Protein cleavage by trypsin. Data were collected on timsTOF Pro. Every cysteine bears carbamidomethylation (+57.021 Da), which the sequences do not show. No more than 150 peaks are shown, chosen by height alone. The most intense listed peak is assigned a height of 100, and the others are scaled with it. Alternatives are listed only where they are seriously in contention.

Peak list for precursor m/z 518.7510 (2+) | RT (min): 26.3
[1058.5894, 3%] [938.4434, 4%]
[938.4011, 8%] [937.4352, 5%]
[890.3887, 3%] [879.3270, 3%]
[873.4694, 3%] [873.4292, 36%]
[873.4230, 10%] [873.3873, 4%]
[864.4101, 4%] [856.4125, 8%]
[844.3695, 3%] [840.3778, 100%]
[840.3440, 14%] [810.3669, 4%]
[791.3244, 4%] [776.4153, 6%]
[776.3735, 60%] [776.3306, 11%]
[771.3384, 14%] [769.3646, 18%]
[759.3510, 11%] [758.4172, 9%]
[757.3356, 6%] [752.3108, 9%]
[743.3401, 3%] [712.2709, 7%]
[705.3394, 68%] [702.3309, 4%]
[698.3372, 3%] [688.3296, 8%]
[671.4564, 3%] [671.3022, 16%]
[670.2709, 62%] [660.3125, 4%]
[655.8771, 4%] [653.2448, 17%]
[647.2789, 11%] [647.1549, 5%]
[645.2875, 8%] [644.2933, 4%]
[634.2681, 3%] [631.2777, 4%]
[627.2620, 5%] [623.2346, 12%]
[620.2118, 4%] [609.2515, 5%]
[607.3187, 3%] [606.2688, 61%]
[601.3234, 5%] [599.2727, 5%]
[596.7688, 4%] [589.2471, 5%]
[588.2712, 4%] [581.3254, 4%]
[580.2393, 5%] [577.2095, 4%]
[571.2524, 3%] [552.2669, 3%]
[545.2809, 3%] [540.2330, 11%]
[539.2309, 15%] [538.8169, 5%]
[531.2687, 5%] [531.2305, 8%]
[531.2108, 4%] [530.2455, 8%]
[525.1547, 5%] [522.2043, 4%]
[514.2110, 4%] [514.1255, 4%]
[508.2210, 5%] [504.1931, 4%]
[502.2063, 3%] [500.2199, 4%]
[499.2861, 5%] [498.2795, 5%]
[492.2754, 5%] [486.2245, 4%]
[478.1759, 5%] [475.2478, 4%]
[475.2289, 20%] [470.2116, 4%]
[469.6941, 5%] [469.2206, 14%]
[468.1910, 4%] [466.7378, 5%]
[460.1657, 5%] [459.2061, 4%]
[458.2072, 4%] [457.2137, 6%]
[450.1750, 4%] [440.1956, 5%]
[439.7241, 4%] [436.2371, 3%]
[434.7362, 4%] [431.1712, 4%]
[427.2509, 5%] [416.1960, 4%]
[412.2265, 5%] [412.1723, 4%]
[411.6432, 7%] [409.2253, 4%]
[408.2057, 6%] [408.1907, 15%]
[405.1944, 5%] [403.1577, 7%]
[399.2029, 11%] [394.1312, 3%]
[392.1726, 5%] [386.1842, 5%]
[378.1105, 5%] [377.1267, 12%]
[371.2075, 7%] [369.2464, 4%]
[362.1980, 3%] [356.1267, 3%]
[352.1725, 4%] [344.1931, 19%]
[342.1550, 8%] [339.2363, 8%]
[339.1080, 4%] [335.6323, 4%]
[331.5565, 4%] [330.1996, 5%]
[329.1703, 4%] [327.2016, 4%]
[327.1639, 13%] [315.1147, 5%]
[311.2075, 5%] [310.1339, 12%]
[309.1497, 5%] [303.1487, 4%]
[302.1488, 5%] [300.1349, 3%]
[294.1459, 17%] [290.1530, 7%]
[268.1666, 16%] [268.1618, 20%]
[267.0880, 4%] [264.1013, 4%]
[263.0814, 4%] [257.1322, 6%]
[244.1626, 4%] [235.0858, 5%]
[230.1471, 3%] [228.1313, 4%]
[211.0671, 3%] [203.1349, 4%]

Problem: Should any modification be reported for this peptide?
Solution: Yes, the peptide carries oxidation on M8.

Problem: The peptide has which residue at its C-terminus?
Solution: K (lysine).

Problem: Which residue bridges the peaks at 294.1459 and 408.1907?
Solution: Observed difference: 114.0448. Matching residue: asparagine (N). Residue mass: 114.0429.

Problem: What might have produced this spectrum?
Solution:
* VPAVMMNM[+15.9949]K | 98%

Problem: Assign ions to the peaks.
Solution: [(294.1459, "y2"), (408.1907, "y3"), (539.2309, "y4"), (670.2709, "y5"), (840.3778, "y7"), (937.4352, "y8"), (469.2206, "y8++"), (268.1666, "b3"), (498.2795, "b5"), (890.3887, "b8"), (344.1931, "y3-CH4SO"), (522.2043, "y4-NH3"), (653.2448, "y5-NH3"), (705.3394, "y6-CH4SO"), (752.3108, "y6-NH3"), (412.1723, "y7-NH3++"), (873.4292, "y8-CH4SO"), (399.2029, "int(PAVM)"), (530.2455, "int(PAVMM)"), (644.2933, "int(PAVMMN)"), (938.4434, "y8 13C")]

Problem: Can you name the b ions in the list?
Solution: b3, b5 and b8.

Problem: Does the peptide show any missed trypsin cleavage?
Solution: It has none.